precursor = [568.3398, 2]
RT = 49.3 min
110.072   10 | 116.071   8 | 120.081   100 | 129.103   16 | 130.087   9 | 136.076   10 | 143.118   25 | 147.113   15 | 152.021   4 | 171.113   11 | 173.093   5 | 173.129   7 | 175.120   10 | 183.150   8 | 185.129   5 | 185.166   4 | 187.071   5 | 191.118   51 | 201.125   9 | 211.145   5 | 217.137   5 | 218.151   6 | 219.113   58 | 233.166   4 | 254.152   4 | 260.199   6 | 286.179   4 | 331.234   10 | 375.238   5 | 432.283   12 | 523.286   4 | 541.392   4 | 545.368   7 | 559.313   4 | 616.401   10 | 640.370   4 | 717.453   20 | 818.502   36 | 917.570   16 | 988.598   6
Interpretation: FAVTTALTALK, very strong
Formula: C53H90N12O15 | Theoretical neutral mass: 1134.6649 Da | Precursor mass error: +0.2 ppm | Bonds covered: 10 of 10 | Observed mass: 1134.665 Da | Residues whose order the peaks leave open: none
Assigned peaks:
110.072   10 = ? | 116.071   8 = ? | 120.081   100 = F immonium | 129.103   16 = y1-H2O | 130.087   9 = y1-NH3 | 136.076   10 = ? | 143.118   25 = internal-AV-CO | 147.113   15 = y1 | 152.021   4 = ? | 171.113   11 = internal-AV | 173.093   5 = internal-TA | 173.129   7 = internal-VT-CO | 175.120   10 = ? | 183.150   8 = ? | 185.129   5 = internal-AL | 185.166   4 = ? | 187.071   5 = ? | 191.118   51 = a2 | 201.125   9 = internal-VT | 211.145   5 = ? | 217.137   5 = ? | 218.151   6 = ? | 219.113   58 = b2 | 233.166   4 = ? | 254.152   4 = ? | 260.199   6 = y2 | 286.179   4 = internal-TAL | 331.234   10 = y3 | 375.238   5 = ? | 432.283   12 = y4 | 523.286   4 = ? | 541.392   4 = ? | 545.368   7 = y5 | 559.313   4 = ? | 616.401   10 = y6 | 640.370   4 = ? | 717.453   20 = y7 | 818.502   36 = y8 | 917.570   16 = y9 | 988.598   6 = y10

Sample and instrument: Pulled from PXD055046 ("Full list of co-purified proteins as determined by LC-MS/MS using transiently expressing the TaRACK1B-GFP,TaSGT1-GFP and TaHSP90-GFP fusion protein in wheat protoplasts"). Species of origin: Triticum aestivum. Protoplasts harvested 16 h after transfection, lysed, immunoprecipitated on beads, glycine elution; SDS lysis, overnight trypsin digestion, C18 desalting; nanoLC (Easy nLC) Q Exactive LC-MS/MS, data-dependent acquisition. Sample details: material: protoplasts; genotype: transient expression of TaSGT1-GFP; treatment: bait TaSGT1-GFP; time: 16 h after transfection; extract: immunoprecipitation eluate. Protease used: trypsin. Ion dissociation was performed by HCD.